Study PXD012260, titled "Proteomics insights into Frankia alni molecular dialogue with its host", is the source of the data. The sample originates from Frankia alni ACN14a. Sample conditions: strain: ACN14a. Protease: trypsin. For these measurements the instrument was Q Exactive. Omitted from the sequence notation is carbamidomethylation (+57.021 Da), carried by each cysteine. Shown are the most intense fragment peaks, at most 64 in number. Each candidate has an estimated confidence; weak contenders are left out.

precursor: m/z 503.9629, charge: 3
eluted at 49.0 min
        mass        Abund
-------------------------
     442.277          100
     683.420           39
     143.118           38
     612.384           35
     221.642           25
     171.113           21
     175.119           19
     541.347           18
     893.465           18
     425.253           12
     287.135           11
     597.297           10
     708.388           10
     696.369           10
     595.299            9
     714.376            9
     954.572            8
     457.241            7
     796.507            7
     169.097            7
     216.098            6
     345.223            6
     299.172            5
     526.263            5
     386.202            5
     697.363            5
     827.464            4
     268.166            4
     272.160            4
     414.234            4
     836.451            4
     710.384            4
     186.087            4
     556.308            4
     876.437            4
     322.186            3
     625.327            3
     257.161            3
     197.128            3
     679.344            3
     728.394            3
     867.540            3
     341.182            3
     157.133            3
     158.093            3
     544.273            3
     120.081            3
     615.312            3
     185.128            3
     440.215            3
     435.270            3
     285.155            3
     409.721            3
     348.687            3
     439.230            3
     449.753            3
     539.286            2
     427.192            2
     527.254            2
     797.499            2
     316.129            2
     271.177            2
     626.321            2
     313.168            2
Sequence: AVTNAVSAIAAVPAVR
How sure: 0.99
Mods: none | Cleavages seen: 13 of 15 | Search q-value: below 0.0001 | Precursor neutral mass: 1508.867 Da | Residues whose order the peaks leave open: A1-V2, A14-V15
Peak labels: y4 (442.277); y7 (683.420); a2 (143.118); y6 (612.384); y4 2+ (221.642); b2 (171.113); y1 (175.119); y5 (541.347); y4-NH3 (425.253); int TNA (287.135); b8-H2O (696.369); b8 (714.376); y10 (954.572); b5 (457.241); y8 (796.507); int PA (169.097); int TN (216.098); y3 (345.223); b4 (386.202); b9 (827.464); int AVP (268.166); b3 (272.160); int NA (186.087); b6 (556.308); b7-H2O (625.327); y2-NH3 (257.161); int VP (197.128); y9 (867.540); int AI-CO (157.133); y1-NH3 (158.093); int AI (185.128); b5-NH3 (440.215); int NAV (285.155); b5-H2O (439.230); b6-NH3 (539.286); y5 2+ (271.177)